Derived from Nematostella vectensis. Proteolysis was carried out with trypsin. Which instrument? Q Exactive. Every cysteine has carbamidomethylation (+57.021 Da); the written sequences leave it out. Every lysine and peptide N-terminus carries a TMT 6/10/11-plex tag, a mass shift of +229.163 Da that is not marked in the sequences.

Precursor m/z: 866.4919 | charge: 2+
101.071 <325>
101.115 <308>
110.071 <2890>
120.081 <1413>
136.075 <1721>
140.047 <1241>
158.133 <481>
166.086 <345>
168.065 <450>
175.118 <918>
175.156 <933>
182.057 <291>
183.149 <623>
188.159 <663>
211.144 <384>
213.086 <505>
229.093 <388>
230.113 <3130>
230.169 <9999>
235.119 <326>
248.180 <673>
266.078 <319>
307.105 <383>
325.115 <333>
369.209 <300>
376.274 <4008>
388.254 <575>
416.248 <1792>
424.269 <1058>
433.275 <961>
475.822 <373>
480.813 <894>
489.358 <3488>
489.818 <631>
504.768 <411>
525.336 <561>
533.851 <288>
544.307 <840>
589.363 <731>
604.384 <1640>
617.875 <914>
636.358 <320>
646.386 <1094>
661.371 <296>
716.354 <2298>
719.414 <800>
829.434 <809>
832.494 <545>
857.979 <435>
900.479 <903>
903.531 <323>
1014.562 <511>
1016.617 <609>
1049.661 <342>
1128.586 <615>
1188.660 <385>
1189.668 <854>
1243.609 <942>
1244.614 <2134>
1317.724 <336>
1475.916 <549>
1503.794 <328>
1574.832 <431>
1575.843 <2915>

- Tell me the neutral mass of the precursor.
  It comes to 1730.969 Da, via (m/z − 1.00728) × 2.

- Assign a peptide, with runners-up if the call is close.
  WQGDIAIDDIK
Match probability: 99%

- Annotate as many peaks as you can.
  {"imm. Q": 101.071, "whole tag": 230.169, "y1": 376.274, "a1": 388.254, "b1": 416.248, "y2": 489.358, "b2": 544.307, "y3": 604.384, "b4": 716.354, "y4": 719.414, "b5": 829.434, "y5": 832.494, "prec-17^2+": 857.979, "b6": 900.479, "y6": 903.531, "y7": 1016.617, "b8": 1128.586, "y9": 1188.660, "b9": 1243.609}

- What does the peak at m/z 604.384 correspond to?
  That's y3 at m/z 604.384, in other words the last 3 residues (DIK), charge 1+.